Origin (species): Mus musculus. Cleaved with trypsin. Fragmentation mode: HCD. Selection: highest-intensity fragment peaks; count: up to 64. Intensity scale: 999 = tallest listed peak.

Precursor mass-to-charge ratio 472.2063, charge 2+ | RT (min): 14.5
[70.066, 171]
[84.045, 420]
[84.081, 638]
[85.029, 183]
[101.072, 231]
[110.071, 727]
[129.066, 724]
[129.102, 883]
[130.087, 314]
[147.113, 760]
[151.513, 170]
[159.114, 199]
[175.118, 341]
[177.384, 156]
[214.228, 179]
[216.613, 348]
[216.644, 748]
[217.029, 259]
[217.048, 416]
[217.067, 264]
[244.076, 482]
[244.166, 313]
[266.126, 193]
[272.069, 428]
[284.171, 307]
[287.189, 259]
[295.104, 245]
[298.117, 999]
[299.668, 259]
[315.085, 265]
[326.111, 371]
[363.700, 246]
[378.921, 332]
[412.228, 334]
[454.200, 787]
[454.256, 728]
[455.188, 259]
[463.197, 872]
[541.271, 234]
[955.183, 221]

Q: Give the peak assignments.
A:
Imm-E-H2O: 84.045
Imm-K-NH3: 84.081
a1: 101.072
Imm-H: 110.071
y1-H2O: 129.102
y1-NH3: 130.087
y1: 147.113
internal GAH: 266.126
b2-NH3: 272.069
y2: 284.171
y4: 412.228
precursor-H2O++: 463.197
y5: 541.271

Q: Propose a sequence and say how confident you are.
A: QC(cam)NEGAHK (98%)

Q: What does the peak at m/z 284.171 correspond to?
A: At m/z 284.171 the ion is y2, which denotes the last 2 residues (HK), charge 1+.

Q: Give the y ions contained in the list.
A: y1, y2, y4 and y5.